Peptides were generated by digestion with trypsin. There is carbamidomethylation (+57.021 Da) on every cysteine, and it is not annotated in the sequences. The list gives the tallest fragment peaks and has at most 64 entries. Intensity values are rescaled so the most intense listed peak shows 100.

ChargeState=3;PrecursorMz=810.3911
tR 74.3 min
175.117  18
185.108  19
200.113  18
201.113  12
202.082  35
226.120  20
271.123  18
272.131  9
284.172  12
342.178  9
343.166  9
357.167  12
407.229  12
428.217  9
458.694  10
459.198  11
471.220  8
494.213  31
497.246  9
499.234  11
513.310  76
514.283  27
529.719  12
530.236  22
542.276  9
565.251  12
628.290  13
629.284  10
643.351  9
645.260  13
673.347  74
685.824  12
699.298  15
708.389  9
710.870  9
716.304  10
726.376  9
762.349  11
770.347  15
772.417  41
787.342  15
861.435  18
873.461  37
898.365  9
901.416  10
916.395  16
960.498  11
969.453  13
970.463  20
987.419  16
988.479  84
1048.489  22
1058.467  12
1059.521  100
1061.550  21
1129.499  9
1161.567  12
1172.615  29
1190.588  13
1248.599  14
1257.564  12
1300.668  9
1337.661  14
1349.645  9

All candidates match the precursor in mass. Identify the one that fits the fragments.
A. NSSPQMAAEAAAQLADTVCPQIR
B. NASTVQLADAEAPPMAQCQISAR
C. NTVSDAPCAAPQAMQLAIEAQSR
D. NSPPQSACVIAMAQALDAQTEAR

A = NSSPQMAAEAAAQLADTVCPQIR. Count of matched b and y ions: 18 for A, 2 for B, 4 for C and 2 for D.

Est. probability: 0.99
Assigned peaks: {"y1+": 175.117, "y4+": 513.310, "y5+": 673.347, "y6+": 772.417, "y7+": 873.461, "y8+": 988.479, "y9+": 1059.521, "y10+": 1172.615, "y11+": 1300.668, "b2+": 202.082, "b6+": 645.260, "b7+": 716.304, "b8+": 787.342, "b9+": 916.395, "b10+": 987.419, "b11+": 1058.467, "b12+": 1129.499, "b13+": 1257.564, "y8-H2O+": 970.463, "b9-H2O+": 898.365, "internal-PQ": 226.120, "internal-AAAQ": 342.178, "internal-QLAD": 428.217, "internal-CPQI": 499.234}